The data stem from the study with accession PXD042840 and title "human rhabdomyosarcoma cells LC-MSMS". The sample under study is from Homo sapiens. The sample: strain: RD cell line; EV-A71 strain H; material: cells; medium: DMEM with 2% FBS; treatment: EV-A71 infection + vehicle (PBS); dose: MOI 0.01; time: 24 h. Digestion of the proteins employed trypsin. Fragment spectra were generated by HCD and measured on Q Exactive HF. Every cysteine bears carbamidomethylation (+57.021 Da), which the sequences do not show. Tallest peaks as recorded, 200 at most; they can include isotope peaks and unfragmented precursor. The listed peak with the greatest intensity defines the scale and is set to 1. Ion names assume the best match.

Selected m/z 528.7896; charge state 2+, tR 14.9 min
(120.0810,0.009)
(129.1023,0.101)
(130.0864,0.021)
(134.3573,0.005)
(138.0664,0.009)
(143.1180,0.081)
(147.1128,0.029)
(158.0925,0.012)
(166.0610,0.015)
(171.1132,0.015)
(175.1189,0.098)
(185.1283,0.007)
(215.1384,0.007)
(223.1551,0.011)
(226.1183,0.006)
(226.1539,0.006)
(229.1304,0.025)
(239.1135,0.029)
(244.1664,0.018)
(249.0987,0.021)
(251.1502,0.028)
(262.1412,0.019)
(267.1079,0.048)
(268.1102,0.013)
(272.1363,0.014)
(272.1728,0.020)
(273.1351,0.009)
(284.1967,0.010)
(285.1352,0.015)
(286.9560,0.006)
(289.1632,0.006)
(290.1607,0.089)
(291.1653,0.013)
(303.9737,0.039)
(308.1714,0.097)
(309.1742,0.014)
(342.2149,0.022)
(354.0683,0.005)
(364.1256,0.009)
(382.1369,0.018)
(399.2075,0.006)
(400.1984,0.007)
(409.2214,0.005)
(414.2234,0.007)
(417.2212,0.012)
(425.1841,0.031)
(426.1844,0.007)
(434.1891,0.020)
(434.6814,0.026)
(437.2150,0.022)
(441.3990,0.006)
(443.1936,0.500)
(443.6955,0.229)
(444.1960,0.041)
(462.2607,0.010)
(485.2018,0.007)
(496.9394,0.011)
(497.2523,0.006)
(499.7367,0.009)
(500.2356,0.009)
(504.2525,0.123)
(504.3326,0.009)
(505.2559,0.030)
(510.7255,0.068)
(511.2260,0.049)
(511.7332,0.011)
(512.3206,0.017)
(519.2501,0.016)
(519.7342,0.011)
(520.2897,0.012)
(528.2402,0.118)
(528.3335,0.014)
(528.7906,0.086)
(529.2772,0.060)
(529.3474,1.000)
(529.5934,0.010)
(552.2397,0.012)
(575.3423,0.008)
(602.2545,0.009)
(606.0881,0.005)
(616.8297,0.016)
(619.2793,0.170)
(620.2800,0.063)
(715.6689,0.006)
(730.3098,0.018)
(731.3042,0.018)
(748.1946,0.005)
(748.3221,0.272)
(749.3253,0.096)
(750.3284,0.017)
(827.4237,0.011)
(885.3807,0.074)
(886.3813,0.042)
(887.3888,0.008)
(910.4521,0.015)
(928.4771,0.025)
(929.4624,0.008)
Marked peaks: y1-H2O 129.1023; y1-NH3 130.0864; y1 147.1128; y2 262.1412; b5-H2O^2+ 289.1632; y7^2+ 414.2234; y4 462.2607; prec^2+ 528.7906; y5 575.3423; y7 827.4237; b8 910.4521; y8 928.4771
Putative IDs:
* KTDHLSLDK	0.90
Modifications: none | Formula: C45H77N13O16 | Mass error: +3.3 ppm | Taxon: Homo sapiens